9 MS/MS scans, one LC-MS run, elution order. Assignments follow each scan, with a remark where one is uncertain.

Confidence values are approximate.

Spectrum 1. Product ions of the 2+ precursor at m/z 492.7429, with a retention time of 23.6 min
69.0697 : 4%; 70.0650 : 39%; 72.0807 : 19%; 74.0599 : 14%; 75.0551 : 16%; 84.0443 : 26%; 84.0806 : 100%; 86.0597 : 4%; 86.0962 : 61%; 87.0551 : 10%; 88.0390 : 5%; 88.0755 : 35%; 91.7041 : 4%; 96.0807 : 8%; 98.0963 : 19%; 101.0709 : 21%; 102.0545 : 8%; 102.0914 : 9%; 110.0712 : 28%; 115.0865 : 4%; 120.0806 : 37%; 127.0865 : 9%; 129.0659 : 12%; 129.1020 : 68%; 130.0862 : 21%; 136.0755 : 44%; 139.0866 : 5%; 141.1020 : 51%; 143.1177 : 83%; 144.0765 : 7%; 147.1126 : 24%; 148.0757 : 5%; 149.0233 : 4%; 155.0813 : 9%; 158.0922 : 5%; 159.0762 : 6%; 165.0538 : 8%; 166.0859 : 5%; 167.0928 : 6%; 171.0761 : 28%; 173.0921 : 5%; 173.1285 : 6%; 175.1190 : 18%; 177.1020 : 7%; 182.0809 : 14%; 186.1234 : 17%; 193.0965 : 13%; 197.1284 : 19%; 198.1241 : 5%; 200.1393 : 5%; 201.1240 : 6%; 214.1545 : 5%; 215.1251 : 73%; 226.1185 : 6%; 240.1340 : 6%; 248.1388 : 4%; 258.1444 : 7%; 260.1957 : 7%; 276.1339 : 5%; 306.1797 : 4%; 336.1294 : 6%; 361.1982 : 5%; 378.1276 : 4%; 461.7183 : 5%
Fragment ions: no assignments
Candidate peptides: no confident match

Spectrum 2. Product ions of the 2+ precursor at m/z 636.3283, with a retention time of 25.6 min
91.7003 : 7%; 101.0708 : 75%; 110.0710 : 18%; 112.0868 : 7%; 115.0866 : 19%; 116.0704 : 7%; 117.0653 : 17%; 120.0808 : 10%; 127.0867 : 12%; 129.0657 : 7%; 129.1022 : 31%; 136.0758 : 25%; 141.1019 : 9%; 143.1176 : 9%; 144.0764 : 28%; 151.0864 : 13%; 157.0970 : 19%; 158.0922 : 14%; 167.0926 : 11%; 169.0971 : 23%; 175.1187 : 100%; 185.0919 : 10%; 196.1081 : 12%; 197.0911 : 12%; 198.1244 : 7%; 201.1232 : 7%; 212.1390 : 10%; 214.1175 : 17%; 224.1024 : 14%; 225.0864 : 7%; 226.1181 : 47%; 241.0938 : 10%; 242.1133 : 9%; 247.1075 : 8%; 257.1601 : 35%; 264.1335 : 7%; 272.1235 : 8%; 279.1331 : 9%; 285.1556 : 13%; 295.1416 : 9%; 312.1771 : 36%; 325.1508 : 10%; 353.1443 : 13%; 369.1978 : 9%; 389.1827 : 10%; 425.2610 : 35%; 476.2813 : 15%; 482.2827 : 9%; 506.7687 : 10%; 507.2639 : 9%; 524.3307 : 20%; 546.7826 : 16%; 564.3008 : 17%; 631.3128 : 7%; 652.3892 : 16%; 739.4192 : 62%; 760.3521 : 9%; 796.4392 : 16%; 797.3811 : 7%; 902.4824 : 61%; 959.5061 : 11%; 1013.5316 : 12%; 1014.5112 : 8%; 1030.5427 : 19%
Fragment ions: no assignments
Candidate peptides: no confident match

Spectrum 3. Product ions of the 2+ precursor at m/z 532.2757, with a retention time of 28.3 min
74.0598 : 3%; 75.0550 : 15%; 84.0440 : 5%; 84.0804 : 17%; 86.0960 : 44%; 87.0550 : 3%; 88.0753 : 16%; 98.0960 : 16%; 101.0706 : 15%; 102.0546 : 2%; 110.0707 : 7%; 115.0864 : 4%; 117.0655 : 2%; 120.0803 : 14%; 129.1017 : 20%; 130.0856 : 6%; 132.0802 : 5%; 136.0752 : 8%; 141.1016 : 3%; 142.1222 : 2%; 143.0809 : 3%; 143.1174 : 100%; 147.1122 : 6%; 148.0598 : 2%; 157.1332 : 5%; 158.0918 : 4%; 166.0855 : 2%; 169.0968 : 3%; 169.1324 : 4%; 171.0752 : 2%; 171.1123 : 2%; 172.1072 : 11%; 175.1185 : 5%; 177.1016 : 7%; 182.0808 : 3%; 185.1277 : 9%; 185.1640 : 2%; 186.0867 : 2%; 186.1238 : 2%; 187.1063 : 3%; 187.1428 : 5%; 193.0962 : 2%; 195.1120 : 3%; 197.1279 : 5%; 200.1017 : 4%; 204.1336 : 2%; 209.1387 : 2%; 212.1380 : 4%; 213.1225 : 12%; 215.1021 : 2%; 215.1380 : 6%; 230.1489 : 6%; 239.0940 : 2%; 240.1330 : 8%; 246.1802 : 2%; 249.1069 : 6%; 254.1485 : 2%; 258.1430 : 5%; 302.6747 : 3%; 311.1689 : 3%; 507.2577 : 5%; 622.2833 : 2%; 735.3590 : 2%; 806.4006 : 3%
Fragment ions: 147.11 = y1 +K; 246.18 = y2 +V; 507.26 = y4 +TC[Carbamidomethyl]; 622.28 = y5 +D; 806.40 = y7 +AL; 171.11 = b1 +[Carbamidomethyl]-I; 258.14 = b2 +S; 129.10 = y1-H2O; 130.09 = y1-NH3; 240.13 = b2-H2O; 311.17 = b3-H2O; 143.12 = a1; 230.15 = a2; 157.13 = internal AL-CO; 185.13 = internal AL; 74.06 = Imm-T; 84.08 = Imm-K-NH3; 86.10 = Imm-L/I
Candidate peptides: {"[Carbamidomethyl]-ISALDTC[Carbamidomethyl]VK": "75%"}

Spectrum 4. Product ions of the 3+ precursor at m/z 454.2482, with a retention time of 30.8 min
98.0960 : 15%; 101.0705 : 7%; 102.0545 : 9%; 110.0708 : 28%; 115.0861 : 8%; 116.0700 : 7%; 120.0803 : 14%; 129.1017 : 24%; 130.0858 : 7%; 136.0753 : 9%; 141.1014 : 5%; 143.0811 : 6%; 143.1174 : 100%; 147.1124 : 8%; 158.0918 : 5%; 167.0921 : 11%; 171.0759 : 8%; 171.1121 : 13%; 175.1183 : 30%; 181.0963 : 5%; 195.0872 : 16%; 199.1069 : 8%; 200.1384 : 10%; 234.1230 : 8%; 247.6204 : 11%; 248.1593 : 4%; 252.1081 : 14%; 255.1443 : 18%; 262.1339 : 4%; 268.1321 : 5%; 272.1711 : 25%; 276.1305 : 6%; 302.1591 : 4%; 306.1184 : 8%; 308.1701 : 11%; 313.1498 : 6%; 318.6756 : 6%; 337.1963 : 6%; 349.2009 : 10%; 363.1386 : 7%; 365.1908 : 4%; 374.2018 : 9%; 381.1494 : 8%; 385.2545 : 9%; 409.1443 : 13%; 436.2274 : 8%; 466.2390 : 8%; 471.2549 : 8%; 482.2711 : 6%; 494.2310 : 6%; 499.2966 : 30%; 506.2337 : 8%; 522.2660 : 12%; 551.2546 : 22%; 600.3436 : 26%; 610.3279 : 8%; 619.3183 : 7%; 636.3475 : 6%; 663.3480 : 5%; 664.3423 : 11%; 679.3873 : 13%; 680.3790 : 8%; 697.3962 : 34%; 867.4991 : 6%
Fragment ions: 175.12 = y1 +R; 272.17 = y2 +P; 385.25 = y3 +L; 499.30 = y4 +N; 600.34 = y5 +T; 697.40 = y6 +P; 349.20 = y6^2; 867.50 = y8 +GL; 171.11 = b1 +[Carbamidomethyl]-L; 494.23 = b4 +EGH; 247.62 = b4^2; 551.25 = b5 +G; 276.13 = b5^2; 664.34 = b6 +L; 158.09 = y1-NH3; 255.14 = y2-NH3; 482.27 = y4-NH3; 679.39 = y6-H2O; 143.12 = a1; 466.24 = a4; 636.35 = a6; 167.09 = internal GH-CO; 181.10 = internal PT-H2O; 195.09 = internal GH; 199.11 = internal PT; 252.11 = internal GHG; 308.17 = internal HGL; 313.15 = internal PTN; 365.19 = internal GHGL; 381.15 = internal EGHG; 102.05 = Imm-E; 110.07 = Imm-H
Candidate peptides: {"[Carbamidomethyl]-LEGHGLPTNLPR": "85%"}

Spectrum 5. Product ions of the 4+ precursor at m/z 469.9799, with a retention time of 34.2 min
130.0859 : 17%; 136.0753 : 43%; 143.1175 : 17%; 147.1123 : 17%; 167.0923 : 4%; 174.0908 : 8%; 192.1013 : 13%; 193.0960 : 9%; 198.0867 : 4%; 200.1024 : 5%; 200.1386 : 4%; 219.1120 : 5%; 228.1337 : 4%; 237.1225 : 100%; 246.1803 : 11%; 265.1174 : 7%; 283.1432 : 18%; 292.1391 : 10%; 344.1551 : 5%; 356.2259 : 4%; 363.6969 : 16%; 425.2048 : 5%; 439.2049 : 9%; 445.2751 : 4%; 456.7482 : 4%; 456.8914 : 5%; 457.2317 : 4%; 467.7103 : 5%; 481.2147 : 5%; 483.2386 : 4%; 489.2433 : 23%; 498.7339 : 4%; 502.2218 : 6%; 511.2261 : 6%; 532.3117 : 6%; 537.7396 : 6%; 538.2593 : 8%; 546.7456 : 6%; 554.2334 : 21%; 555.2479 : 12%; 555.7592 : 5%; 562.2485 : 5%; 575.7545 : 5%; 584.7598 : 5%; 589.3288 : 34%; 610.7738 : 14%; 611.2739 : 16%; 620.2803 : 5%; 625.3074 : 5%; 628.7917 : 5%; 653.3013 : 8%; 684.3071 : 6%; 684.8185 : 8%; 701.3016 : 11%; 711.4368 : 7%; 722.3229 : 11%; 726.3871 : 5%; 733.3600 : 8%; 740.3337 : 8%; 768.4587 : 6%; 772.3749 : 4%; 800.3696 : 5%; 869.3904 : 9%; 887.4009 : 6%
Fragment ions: 147.11 = y1 +K; 246.18 = y2 +V; 445.28 = y4 +AQ; 532.31 = y5 +S; 589.33 = y6 +G; 726.39 = y7 +H; 363.70 = y7^2; 456.75 = y9^2 +VS; 456.89 = y12^3 +H[Carbamidomethyl]FD; 733.36 = y13^2 +P; 489.24 = y13^3; 265.12 = b2 +TY; 130.09 = y1-NH3; 356.23 = y3-H2O; 237.12 = a2; 200.10 = internal AQ; 200.14 = internal QV-CO; 228.13 = internal QV; 292.14 = internal PH[Carbamidomethyl]; 344.16 = internal GSAQ; 439.20 = internal FPH[Carbamidomethyl]; 554.23 = internal PH[Carbamidomethyl]FD; 653.30 = internal PH[Carbamidomethyl]FDV; 740.33 = internal PH[Carbamidomethyl]FDVS; 136.08 = Imm-Y
Candidate peptides: {"TYFPH[Carbamidomethyl]FDVSHGSAQVK": "55%", "[Carbamidomethyl]-TYFPHFDVSHGSAQVK": "10%", "TYFPHFD[Carbamidomethyl]VSHGSAQVK": "5%"}

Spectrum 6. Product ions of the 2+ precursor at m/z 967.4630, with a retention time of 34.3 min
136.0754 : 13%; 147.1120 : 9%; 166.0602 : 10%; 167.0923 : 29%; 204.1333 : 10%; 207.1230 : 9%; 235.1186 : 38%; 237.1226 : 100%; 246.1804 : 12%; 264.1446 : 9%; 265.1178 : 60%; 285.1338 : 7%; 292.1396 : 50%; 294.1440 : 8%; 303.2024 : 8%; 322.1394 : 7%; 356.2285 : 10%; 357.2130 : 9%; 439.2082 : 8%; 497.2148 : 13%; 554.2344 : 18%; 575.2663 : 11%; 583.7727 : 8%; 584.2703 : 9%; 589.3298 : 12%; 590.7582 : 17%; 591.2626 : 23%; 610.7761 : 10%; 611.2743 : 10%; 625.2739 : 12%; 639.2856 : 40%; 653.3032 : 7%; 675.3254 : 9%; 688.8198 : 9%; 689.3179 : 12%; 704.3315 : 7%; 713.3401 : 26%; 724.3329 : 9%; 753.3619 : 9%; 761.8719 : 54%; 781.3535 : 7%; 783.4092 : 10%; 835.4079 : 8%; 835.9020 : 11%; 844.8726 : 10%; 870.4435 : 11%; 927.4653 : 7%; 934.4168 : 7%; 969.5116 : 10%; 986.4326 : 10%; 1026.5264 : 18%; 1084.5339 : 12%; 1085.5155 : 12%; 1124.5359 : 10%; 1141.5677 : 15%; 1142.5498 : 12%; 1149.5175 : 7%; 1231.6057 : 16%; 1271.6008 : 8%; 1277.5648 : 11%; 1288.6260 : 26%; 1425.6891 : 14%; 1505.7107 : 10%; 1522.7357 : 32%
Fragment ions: 204.13 = y2 +KG; 303.20 = y3 +V; 589.33 = y6 +SAQ; 783.41 = y8 +HG; 870.44 = y9 +S; 969.51 = y10 +V; 1084.53 = y11 +D; 1231.61 = y12 +F; 1425.69 = y13 +H[Carbamidomethyl]; 713.34 = y13^2; 1522.74 = y14 +P; 761.87 = y14^2; 835.41 = y15^2 +F; 265.12 = b2 +TY; 1505.71 = y14-NH3; 753.36 = y14-NH3^2; 237.12 = a2; 264.14 = internal PH[Carbamidomethyl]-CO; 292.14 = internal PH[Carbamidomethyl]; 356.23 = internal QVK; 439.21 = internal FPH[Carbamidomethyl]; 554.23 = internal PH[Carbamidomethyl]FD; 653.30 = internal PH[Carbamidomethyl]FDV; 136.08 = Imm-Y; 835.90 = y15^2 13C
Candidate peptides: {"TYFPH[Carbamidomethyl]FDVSHGSAQVKG": "45%", "TYFPHFD[Carbamidomethyl]VSHGSAQVKG": "15%", "TYFPHFDVSH[Carbamidomethyl]GSAQVKG": "5%"}

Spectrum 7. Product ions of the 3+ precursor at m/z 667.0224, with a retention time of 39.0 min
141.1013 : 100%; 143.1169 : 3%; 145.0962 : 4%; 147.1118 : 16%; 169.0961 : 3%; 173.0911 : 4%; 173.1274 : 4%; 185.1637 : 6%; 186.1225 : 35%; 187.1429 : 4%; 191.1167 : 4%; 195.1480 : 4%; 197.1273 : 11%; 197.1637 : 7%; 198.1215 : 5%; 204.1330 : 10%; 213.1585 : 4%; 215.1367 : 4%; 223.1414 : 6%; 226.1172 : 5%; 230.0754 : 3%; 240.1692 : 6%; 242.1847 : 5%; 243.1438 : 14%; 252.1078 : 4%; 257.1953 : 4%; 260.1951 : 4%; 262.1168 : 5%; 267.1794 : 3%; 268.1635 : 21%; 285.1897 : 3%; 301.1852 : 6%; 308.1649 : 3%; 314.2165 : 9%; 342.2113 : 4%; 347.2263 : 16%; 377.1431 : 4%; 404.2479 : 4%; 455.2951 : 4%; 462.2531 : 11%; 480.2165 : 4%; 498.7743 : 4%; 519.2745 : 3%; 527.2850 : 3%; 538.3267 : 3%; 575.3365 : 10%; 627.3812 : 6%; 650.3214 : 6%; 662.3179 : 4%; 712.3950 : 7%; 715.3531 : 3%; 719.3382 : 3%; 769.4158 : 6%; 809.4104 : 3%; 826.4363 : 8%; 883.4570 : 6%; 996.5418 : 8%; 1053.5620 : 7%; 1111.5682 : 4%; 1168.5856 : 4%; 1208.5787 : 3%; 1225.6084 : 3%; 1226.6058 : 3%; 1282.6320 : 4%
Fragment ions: 147.11 = y1 +K; 260.20 = y2 +L; 347.23 = y3 +S; 462.25 = y4 +D; 575.34 = y5 +L; 712.40 = y6 +H; 826.44 = y7 +N; 996.54 = y9 +GL; 498.77 = y9^2; 1111.57 = y10 +D; 1225.61 = y11 +N; 242.18 = y2-H2O; 809.41 = y7-NH3; 1208.58 = y11-NH3; 215.14 = a1; 377.14 = internal FND; 480.22 = internal NHLD; 1226.61 = y11 13C
Candidate peptides: {"K[Glutaryl]VITAFNDGLNHLDSLK": "90%"}

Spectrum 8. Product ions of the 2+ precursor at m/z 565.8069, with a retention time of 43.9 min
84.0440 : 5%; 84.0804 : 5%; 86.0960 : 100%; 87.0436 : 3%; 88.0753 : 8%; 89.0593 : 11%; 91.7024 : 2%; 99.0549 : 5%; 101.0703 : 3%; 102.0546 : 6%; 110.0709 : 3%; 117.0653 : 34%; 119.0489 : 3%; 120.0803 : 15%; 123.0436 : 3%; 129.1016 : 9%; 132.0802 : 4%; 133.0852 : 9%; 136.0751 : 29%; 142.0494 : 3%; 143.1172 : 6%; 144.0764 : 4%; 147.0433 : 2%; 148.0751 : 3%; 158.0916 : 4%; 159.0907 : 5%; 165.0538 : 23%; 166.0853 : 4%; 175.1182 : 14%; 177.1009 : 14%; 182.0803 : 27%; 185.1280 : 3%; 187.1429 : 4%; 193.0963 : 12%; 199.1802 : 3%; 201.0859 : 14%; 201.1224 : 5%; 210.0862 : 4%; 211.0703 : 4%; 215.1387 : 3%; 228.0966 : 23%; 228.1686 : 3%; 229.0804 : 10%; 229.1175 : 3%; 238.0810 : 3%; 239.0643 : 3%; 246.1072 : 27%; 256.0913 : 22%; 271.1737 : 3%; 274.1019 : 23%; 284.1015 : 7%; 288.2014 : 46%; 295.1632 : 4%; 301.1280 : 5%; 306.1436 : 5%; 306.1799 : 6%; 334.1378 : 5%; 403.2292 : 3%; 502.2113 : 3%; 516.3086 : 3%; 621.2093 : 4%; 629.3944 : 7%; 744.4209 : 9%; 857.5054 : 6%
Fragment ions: 175.12 = y1 +R; 288.20 = y2 +I; 403.23 = y3 +D; 516.31 = y4 +L; 629.39 = y5 +L; 744.42 = y6 +D; 857.51 = y7 +I; 274.10 = b2 +SE[Carbamidomethyl]; 502.21 = b4 +ID; 158.09 = y1-NH3; 271.17 = y2-NH3; 256.09 = b2-H2O; 246.11 = a2; 201.12 = internal ID-CO; 229.12 = internal ID; 86.10 = Imm-L/I
Candidate peptides: {"SE[Carbamidomethyl]IDLLDIR": "55%", "[Carbamidomethyl]-SELDLLDIR": "20%"}

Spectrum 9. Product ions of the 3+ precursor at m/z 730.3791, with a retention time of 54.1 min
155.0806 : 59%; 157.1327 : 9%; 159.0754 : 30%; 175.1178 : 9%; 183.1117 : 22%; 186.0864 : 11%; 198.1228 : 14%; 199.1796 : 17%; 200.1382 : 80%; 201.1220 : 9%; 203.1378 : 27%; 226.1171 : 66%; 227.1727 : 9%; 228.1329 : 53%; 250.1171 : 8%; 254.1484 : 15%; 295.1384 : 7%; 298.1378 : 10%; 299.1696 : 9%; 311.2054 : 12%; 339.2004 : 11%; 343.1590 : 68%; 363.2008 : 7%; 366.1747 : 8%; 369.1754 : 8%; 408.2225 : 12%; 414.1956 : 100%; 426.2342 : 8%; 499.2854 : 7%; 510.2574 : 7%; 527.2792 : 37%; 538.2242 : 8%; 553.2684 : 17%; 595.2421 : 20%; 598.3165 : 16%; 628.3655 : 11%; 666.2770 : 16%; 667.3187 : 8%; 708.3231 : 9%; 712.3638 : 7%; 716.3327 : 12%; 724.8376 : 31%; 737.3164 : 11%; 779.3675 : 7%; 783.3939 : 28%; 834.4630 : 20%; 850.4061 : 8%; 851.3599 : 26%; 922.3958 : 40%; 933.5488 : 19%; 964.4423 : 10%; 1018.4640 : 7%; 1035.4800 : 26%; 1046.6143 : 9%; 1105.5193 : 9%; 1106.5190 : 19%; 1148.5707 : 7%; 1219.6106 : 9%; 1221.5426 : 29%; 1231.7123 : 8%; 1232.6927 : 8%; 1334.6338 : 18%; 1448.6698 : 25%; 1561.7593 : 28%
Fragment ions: no assignments
Candidate peptides: none found

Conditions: Sample details: genotype: wild type. Protease for the digest: trypsin. Fragmentation by HCD.